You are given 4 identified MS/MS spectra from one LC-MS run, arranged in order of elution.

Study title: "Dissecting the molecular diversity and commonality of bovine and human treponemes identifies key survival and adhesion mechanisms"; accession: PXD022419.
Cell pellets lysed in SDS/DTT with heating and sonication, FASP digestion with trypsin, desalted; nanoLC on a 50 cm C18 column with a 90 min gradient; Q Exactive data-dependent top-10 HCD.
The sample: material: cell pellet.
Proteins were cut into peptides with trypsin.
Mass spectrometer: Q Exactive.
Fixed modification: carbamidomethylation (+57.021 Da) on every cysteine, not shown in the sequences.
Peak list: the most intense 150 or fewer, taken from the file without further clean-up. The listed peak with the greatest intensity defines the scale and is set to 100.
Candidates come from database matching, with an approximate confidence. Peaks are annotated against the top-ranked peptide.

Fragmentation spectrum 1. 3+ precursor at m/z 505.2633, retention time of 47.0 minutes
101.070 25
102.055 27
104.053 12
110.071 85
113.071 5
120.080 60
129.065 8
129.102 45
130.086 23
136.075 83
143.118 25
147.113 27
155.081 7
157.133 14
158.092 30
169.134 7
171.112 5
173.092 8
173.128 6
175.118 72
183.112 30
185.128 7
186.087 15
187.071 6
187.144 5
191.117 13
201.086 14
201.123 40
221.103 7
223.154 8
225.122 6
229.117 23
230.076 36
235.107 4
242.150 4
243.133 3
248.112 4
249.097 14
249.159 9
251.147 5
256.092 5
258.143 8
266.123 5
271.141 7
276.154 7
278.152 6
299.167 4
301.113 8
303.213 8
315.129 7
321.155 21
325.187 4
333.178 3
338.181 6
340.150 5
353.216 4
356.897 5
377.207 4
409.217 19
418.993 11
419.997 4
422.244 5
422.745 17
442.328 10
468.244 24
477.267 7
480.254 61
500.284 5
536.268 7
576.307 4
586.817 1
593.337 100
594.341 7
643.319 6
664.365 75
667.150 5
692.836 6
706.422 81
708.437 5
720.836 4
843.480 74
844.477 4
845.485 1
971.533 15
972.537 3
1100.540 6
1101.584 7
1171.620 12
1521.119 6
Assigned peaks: 101.07 [Q immonium]; 102.06 [E immonium]; 110.07 [H immonium]; 136.08 [Y immonium]; 157.13 [int LA-28]; 158.09 [y1-17]; 173.09 [int AE-28]; 175.12 [y1]; 185.13 [int LA]; 186.09 [int NA]; 201.09 [int AE]; 201.12 [a2]; 223.15 [int HL-28]; 229.12 [b2]; 230.08 [int DN]; 235.11 [int AY]; 251.15 [int HL]; 266.12 [int QH]; 301.11 [int DNA]; 315.13 [int NAE]; 321.16 [y2-17]; 338.18 [y2]; 409.22 [y3]; 422.24 [y7^2+]; 480.25 [y4]; 576.31 [y5-17]; 593.34 [y5]; 594.34 [y5 isotope]; 706.42 [y6]; 843.48 [y7]; 844.48 [y7 isotope]; 845.49 [y7 2nd isotope]; 971.53 [y8]; 972.54 [y8 isotope]; 1171.62 [y10]
Likeliest peptide: LDNAEQHLLAAYR [high]
Protein: Uncharacterized protein (HMPREF9195_01049, A0AA87TF90)
Residues: 553-565

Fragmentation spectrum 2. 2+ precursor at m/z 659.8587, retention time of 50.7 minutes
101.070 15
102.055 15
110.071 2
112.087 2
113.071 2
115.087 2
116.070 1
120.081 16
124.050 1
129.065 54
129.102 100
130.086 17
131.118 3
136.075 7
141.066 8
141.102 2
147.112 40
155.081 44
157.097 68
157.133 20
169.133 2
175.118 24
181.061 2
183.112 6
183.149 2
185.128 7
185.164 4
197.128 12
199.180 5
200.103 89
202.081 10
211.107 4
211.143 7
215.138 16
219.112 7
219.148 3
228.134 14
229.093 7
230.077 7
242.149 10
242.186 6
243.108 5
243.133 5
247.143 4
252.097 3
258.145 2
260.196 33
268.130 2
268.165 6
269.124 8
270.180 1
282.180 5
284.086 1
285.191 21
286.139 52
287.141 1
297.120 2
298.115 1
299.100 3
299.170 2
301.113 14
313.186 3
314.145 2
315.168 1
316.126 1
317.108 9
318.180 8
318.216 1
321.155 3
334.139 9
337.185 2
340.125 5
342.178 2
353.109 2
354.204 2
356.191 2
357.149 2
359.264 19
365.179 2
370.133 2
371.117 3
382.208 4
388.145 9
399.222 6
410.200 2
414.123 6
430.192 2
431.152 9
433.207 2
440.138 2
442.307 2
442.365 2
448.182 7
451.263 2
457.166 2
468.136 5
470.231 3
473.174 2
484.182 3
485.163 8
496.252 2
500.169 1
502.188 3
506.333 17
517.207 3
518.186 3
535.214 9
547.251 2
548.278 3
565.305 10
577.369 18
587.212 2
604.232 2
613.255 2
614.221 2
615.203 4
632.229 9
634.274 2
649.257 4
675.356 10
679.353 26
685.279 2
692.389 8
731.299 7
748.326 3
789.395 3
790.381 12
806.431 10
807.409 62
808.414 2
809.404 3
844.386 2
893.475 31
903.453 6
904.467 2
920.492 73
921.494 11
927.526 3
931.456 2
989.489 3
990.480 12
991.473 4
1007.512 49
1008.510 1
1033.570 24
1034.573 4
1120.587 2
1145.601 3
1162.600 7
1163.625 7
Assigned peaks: 101.07 [Q immonium]; 102.06 [E immonium]; 112.09 [R-17 immonium]; 129.10 [a2]; 136.08 [Y immonium]; 157.10 [b2]; 175.12 [y1]; 258.15 [a3]; 268.13 [b3-18]; 286.14 [b3]; 287.14 [b3 isotope]; 321.16 [y2-17]; 342.18 [int NNL]; 356.19 [int IQN]; 357.15 [int QNN]; 399.22 [b4]; 451.26 [y3]; 470.23 [int IQNN]; 548.28 [y4-17]; 565.31 [y4]; 679.35 [y5]; 790.38 [y6-17]; 807.41 [y6]; 808.41 [y6 isotope]; 920.49 [y7]; 921.49 [y7 isotope]; 1033.57 [y8]; 1034.57 [y8 isotope]; 1145.60 [y9-17]
Likeliest peptide: GVEIIQNNLYR [high]
Protein: Guanylate cyclase domain-containing protein (HMPREF9195_01985, A0AA87TE43)
Residues: 151-161
Another precursor seems to contribute: AGALNSNDAFVLK/2 at m/z 660.35, with 129.07 [b2]; 147.11 [y1]; 200.10 [b3]; 260.20 [y2]; 313.19 [b4]; 359.26 [y3]; 506.33 [y4]; 577.37 [y5]; 893.48 [y8]; 1007.51 [y9]

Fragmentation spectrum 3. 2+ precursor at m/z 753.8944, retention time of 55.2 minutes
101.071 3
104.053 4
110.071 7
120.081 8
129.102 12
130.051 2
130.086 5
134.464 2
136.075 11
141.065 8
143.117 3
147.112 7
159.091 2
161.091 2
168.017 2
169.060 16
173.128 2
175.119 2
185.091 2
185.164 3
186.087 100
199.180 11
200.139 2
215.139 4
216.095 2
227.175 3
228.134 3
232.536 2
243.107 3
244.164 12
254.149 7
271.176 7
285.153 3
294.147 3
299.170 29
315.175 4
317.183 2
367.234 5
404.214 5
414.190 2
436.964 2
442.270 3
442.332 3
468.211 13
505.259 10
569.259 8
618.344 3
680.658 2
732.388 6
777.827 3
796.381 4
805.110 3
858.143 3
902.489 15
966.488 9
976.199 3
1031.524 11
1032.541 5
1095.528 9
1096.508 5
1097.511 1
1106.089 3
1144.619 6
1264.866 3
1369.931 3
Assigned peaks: 104.05 [M immonium]; 129.10 [y1-18]; 130.09 [y1-17]; 147.11 [y1]; 169.06 [b2-17]; 186.09 [b2]; 199.18 [int II-28]; 200.14 [int NI-28]; 215.14 [int IT]; 227.18 [int II]; 228.13 [int NI]; 271.18 [a3]; 285.15 [int GLN]; 294.15 [y2]; 299.17 [b3]; 317.18 [y3-64]; 404.21 [y4-64]; 468.21 [y4]; 505.26 [y5-64]; 569.26 [y5]; 618.34 [y6-64]; 732.39 [y7-64]; 796.38 [y7]; 902.49 [y9-64]; 966.49 [y9]; 1095.53 [y10]; 1144.62 [y11-64]
Likeliest peptide: ANIIEGLNITSSM(ox)K [high]
Protein: Xaa-Pro aminopeptidase (HMPREF9195_01675, A0AA87NM14)
Residues: 281-294

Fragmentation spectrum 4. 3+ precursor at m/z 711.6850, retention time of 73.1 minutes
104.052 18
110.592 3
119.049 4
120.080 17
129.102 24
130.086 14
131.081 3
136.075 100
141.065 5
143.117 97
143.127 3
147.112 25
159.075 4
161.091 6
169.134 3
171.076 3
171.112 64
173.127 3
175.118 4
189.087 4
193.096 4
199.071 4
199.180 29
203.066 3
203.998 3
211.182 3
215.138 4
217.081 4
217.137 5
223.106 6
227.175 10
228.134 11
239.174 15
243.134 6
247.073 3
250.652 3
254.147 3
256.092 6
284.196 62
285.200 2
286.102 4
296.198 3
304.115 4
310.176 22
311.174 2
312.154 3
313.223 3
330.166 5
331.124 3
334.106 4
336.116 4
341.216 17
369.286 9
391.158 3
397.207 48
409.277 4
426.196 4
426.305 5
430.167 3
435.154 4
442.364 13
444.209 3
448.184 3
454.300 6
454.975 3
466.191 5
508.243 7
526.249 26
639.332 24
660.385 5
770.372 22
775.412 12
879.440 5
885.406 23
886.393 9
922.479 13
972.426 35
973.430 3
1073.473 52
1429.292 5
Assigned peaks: 104.05 [M immonium]; 129.10 [y1-18]; 130.09 [y1-17]; 131.08 [int GT-28]; 136.08 [Y immonium]; 141.07 [int GT-18]; 143.12 [a2]; 147.11 [y1]; 159.08 [int GT]; 161.09 [int TS-28]; 171.08 [int TS-18]; 171.11 [b2]; 189.09 [int TS]; 199.07 [int TD-18]; 199.18 [int IL-28]; 203.07 [int SD]; 215.14 [int LE-28]; 217.08 [int TD]; 227.18 [int IL]; 228.13 [int GLG]; 243.13 [int LE]; 247.07 [int DM]; 284.20 [b3]; 285.20 [b3 isotope]; 286.10 [int TSD-18]; 304.12 [int TSD]; 310.18 [y2]; 312.15 [int LES-18]; 330.17 [int LES]; 331.12 [int GTDG]; 334.11 [int SDM]; 336.12 [int DGY]; 341.22 [int IGLG]; 397.21 [y3]; 426.31 [a5]; 435.15 [int TSDM]; 454.30 [b5]; 508.24 [y4-18]; 526.25 [y4]; 639.33 [y5]; 770.37 [y6]; 885.41 [y7]; 972.43 [y8]; 973.43 [y8 isotope]; 1073.47 [y9]
Likeliest peptide: GILIGLGTDGYTSDMLESYK [high]
Protein: Selenium metabolism protein SsnA (HMPREF9195_02063, A0AA87NQC9)
Residues: 303-322